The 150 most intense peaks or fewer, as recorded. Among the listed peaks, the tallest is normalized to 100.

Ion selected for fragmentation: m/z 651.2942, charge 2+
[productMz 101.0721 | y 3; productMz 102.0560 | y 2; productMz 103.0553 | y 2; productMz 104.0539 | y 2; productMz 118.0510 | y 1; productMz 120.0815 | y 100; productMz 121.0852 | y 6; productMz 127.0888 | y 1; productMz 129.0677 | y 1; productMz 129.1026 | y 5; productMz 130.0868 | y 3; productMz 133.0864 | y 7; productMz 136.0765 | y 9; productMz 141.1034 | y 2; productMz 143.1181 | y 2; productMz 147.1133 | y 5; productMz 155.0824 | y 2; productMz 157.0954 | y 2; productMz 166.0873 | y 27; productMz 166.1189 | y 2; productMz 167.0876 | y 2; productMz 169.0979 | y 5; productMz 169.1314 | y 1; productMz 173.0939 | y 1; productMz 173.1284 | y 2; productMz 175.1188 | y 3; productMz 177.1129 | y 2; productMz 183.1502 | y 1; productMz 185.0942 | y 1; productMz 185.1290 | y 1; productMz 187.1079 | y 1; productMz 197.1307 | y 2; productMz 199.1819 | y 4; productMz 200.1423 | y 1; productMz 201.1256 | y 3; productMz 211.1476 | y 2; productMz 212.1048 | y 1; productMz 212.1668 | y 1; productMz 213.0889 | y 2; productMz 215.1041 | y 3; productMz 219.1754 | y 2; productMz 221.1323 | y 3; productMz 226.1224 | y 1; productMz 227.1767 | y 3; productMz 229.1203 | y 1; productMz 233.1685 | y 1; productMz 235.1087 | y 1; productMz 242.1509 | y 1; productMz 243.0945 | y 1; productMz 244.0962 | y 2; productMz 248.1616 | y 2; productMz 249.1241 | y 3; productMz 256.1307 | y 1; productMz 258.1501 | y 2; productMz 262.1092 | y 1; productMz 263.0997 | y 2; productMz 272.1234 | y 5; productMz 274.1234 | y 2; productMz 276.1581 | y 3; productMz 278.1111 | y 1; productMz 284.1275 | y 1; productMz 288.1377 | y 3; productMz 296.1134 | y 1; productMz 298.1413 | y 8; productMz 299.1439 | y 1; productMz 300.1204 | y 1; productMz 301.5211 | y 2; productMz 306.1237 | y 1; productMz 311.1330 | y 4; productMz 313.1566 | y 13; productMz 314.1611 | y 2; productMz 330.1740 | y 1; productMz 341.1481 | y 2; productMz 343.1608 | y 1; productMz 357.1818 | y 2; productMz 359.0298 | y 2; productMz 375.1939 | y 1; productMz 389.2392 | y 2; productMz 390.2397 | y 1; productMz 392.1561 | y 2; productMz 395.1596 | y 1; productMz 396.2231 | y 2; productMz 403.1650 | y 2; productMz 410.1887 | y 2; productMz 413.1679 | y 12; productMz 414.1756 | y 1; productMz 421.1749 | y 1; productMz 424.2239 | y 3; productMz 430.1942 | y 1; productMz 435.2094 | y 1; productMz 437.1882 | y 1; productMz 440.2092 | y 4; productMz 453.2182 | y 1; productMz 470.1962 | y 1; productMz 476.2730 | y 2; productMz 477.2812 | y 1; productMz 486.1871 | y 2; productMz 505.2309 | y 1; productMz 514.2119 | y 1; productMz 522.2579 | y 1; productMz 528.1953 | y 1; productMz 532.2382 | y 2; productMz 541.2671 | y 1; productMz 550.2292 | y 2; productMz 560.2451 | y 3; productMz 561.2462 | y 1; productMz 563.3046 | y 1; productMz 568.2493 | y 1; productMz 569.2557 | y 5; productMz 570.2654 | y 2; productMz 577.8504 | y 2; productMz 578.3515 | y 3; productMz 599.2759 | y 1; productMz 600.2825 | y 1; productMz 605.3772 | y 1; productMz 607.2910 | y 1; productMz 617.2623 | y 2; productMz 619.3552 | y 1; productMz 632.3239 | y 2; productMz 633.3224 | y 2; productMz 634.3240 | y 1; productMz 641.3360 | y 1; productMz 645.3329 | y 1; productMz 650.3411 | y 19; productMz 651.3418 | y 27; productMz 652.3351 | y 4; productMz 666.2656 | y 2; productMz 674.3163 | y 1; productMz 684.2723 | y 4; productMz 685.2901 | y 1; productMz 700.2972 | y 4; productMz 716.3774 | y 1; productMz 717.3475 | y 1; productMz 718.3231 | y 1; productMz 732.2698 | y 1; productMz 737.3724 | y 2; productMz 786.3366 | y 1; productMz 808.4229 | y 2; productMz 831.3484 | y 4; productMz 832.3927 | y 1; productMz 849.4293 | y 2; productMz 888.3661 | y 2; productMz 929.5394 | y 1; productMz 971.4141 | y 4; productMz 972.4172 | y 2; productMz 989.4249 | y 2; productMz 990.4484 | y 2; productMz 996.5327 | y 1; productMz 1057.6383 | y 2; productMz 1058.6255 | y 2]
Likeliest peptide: VGDPAEDFGTFF (0.99)
Mods: none; Calculated monoisotopic mass: 1300.5612 Da; Intensity explained: 46%; From protein: Delta-1-pyrroline-5-carboxylate dehydrogenase, mitochondrial (ALDH4A1, P30038); Organism: Homo sapiens; Termini: one end was not made by the enzyme
Peak assignments: 102.0560 E immonium, 120.0815 F immonium, 121.0852 F immonium iso1, 129.1026 a2, 141.1034 int PA-CO, 157.0954 b2, 166.0873 y1, 169.0979 int PA, 235.1087 int DF-CO, 249.1241 int TF, 263.0997 int DF, 272.1234 b3, 298.1413 int PAE, 299.1439 int PAE iso1, 313.1566 y2, 314.1611 y2 iso1, 413.1679 int DPAE, 440.2092 b5, 453.2182 y4-H2O, 569.2557 b6, 600.2825 y5-H2O, 666.2656 b7-H2O, 684.2723 b7, 831.3484 b8, 888.3661 b9, 971.4141 b10-H2O, 972.4172 b10-H2O iso1, 989.4249 b10

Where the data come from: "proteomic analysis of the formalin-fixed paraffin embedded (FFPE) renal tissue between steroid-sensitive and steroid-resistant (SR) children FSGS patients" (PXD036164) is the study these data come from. Source species: Homo sapiens. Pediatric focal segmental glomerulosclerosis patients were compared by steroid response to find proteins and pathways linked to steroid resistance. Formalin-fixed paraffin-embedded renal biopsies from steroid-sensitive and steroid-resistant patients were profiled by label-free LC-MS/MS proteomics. Experimental condition: material: kidney biopsy, formalin-fixed paraffin-embedded; clinical group: focal segmental glomerulosclerosis (children). Digestion: trypsin. Acquisition: HCD on Q Exactive HF.